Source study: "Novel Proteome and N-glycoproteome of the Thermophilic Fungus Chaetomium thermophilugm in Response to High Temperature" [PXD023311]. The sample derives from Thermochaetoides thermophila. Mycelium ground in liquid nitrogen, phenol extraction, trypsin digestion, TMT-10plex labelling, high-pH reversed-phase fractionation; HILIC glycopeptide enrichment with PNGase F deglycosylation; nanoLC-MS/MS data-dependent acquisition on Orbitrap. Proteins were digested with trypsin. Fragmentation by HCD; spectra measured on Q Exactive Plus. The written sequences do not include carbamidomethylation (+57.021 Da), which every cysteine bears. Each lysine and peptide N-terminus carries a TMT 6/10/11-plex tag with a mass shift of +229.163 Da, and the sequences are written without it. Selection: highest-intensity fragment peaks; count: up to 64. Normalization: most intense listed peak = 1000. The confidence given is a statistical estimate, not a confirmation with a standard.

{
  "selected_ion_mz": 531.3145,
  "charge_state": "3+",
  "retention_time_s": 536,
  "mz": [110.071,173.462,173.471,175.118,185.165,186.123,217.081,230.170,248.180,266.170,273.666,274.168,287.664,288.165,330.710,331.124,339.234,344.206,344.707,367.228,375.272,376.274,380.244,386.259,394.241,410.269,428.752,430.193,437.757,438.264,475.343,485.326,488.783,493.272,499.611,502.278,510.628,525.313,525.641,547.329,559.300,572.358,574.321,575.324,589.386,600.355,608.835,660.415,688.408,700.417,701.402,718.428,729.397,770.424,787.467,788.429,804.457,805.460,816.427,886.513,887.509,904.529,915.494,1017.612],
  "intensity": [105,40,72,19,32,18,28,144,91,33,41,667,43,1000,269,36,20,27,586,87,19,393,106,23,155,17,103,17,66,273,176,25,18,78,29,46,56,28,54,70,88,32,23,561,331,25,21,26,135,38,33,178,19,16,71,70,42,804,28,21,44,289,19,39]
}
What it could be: {"HAHLVSENVK": "99%"}
Modifications: only the fixed ones
Molecular formula: C65[13C]8H120N18[15N]2O19
Calculated monoisotopic mass: 1590.9248 Da
Mass error: -1.9 ppm
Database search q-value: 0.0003
Taxon: Chaetomium thermophilum
Observed mass: 1590.922 Da
Annotation:
y1+ +K: 376.274
y2+ +V: 475.343
y3+ +N: 589.386
y4+ +E: 718.428
y5+ +S: 805.460
y6+ +V: 904.529
y7+ +L: 1017.612
b1+ +H: 367.228
b2+ +A: 438.264
b3+ +H: 575.324
b3++: 288.165
b4+ +L: 688.408
b4++: 344.707
b5++ +V: 394.241
b6++ +S: 437.757
b7++ +E: 502.278
b8++ +N: 559.300
b9++ +V: 608.835
y3-NH3+: 572.358
y4-H2O+: 700.417
y4-NH3+: 701.402
y5-NH3+: 788.429
y6-H2O+: 886.513
y6-NH3+: 887.509
b6-H2O++: 428.752
b7-H2O++: 493.272
a1+: 339.234
a2+: 410.269
a3+: 547.329
a4+: 660.415
precursor-H2O+++: 525.313
precursor-NH3+++: 525.641
int SE: 217.081
int SEN: 331.124
int VSEN: 430.193
H immonium: 110.071
whole tag: 230.170